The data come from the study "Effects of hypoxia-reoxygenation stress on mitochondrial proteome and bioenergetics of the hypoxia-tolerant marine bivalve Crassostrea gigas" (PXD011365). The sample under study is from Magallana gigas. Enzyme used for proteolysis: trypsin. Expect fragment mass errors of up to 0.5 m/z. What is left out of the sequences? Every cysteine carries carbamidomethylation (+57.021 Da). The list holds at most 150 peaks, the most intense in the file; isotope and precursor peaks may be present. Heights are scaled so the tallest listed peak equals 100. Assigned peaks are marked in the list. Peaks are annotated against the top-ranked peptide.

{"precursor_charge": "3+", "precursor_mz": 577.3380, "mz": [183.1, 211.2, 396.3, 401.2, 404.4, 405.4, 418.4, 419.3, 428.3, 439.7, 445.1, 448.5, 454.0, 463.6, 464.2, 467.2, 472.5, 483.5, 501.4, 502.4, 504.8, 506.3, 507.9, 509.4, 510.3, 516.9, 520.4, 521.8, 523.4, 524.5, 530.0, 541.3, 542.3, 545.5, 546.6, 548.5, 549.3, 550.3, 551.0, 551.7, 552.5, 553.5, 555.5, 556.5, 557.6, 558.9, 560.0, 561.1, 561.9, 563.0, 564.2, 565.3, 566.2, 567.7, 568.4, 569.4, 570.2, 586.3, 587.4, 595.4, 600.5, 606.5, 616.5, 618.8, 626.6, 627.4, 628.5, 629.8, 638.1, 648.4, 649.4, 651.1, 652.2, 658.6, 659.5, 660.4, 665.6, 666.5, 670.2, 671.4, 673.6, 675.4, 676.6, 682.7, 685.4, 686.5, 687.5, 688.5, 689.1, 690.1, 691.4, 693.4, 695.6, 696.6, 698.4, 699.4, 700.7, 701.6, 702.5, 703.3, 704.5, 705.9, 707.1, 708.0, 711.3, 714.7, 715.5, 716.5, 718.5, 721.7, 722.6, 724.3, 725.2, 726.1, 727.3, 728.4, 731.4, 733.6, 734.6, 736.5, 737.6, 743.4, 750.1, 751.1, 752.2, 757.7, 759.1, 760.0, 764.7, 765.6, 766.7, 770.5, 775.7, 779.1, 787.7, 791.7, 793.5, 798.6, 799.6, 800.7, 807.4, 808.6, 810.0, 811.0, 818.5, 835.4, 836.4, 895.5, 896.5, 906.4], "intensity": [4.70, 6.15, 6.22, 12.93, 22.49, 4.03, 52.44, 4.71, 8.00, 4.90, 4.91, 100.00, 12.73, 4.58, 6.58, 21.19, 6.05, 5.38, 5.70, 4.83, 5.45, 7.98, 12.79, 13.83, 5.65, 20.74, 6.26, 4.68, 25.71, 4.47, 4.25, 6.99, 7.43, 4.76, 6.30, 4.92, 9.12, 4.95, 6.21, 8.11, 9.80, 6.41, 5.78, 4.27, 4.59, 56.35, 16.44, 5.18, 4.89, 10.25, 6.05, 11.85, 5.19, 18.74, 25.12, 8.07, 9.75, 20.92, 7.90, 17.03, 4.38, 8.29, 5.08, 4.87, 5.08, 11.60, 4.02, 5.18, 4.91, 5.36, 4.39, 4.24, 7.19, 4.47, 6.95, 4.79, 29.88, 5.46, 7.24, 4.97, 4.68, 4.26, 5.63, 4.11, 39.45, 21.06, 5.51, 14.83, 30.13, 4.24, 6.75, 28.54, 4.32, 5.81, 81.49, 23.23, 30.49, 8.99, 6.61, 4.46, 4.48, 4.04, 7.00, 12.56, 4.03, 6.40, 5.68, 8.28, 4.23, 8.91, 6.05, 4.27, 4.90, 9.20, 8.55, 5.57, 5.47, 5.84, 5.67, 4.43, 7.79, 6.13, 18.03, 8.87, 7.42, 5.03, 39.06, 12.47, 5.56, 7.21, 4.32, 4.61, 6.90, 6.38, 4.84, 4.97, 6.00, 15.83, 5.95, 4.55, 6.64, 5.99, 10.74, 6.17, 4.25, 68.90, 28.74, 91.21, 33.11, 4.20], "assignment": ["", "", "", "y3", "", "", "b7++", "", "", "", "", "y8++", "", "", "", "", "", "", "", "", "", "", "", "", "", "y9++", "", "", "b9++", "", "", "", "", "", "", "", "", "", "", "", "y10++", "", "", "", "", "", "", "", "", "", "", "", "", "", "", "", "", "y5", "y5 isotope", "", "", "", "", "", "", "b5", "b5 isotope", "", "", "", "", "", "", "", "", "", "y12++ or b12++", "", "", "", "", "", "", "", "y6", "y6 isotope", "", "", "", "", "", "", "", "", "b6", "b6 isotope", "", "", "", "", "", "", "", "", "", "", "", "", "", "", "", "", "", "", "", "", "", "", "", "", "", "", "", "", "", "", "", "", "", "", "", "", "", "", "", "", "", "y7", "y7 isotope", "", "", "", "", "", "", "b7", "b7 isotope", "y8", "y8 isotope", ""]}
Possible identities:
  REDLLAHPLVNALLR	0.99
Mods: none | Calculated monoisotopic mass: 1728.9999 Da | Backbone bonds with an ion: 7 of 14 | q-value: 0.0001 | Precursor neutral mass: 1728.992 Da | Order not shown by the fragments: R1-L5, N11-A12, L13-R15